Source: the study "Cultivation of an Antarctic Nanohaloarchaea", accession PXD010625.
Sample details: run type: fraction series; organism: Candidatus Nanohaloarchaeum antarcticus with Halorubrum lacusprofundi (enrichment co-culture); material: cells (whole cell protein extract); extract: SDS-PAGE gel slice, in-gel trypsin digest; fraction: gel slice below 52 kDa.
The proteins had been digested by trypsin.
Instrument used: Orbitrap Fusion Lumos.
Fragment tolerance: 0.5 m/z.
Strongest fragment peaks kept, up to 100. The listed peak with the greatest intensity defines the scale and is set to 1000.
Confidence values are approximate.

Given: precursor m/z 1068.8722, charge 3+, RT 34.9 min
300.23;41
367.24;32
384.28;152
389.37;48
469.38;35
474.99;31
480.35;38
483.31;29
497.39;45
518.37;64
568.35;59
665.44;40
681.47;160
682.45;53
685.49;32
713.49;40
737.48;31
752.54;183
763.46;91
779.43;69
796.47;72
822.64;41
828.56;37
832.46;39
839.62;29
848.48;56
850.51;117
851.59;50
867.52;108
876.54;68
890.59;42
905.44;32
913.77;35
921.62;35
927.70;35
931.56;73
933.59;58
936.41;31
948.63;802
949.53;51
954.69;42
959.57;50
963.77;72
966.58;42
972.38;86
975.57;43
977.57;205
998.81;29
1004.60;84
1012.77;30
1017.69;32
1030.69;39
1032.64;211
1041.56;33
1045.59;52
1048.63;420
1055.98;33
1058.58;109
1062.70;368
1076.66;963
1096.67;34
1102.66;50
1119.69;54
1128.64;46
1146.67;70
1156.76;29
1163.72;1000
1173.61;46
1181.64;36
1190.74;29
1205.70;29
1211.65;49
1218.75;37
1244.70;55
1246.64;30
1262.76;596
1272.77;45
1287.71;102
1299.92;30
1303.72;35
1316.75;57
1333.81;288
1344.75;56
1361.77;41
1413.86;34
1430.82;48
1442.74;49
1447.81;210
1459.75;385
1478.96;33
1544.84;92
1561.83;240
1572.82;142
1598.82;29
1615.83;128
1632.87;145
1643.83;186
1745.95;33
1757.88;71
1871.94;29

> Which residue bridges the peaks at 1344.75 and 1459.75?
A difference of 115.00 is observed; it matches aspartate (D), residue mass 115.03.

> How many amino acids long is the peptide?
29 residues long.

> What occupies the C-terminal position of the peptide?
R, arginine.

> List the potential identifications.
TFDNERITVPNGDLANNAVTNPVAYETLR
Match probability: 0.99
Competing matches: -

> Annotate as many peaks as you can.
y(10) at 1163.72, b(9) at 1076.66, y(8) at 948.63, y(11) at 1262.76, a(9) at 1048.63, b(13) at 1459.75, y(9) at 1062.70, y(12) at 1333.81, y(14) at 1561.83, y(13) at 1447.81, b(8) at 977.57, b(15) at 1643.83, y(6) at 752.54, y(5) at 681.47, y(15) at 1632.87, b(14) at 1572.82, y(15)-NH3 or a(15) at 1615.83, b(9)-H2O at 1058.58, b(11) at 1287.71, y(14)-NH3 or a(14) at 1544.84, b(6) at 763.46, b(18)(2+) at 972.38, b(16) at 1757.88, y(10)-NH3 at 1146.67, b(7) at 876.54, y(4) at 518.37, a(7) at 848.48, b(12) at 1344.75, y(5) isotope at 682.45, y(9)-NH3 at 1045.59, b(13)-NH3 at 1442.74, y(3) at 389.37, y(13)-NH3 at 1430.82, b(10) at 1173.61, b(15)(2+) at 822.64, y(16) at 1745.95, y(27)(2+) at 1478.96, y(24)(2+) at 1299.92, b(17) at 1871.94

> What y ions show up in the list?
y3, y4, y5, y6, y8, y9, y10, y11, y12, y13, y14, y15, y16, y24 and y27.